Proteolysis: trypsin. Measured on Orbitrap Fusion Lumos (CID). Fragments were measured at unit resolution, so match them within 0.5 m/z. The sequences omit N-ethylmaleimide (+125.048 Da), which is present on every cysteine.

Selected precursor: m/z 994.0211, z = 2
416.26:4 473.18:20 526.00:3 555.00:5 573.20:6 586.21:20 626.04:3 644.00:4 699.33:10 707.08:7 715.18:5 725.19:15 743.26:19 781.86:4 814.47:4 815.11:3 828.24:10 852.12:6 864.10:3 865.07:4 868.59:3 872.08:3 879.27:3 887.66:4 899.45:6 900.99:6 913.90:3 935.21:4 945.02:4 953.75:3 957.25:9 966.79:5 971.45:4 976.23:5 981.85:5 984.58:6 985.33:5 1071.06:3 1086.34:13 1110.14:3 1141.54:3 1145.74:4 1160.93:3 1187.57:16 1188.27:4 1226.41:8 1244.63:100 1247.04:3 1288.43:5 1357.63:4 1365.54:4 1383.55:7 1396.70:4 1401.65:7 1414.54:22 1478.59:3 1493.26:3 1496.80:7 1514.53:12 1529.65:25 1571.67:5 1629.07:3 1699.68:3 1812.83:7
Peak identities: 416.26: y3; 473.18: y4; 555.00: b6-H2O; 573.20: b6; 586.21: y5; 699.33: y6; 715.18: a8; 725.19: b8-H2O; 743.26: b8; 828.24: y7; 957.25: y8; 1086.34: y9; 1141.54: b12-H2O; 1187.57: y10; 1226.41: y11-H2O; 1244.63: y11; 1288.43: b13; 1357.63: y12; 1383.55: b14-H2O; 1396.70: y13-H2O; 1401.65: b14; 1414.54: y13; 1514.53: b15; 1529.65: y14; 1571.67: b16; 1699.68: b17; 1812.83: b18
Proposed sequence: TSGLVDGIGTEEEILGQIR
Chance of being right: 99%
Modified residues: none
Theoretical neutral mass: 1986.0269 Da
Explained intensity: 70%
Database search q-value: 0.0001
Observed mass: 1986.028 Da
Order not fixed by the main ion series: T1-V5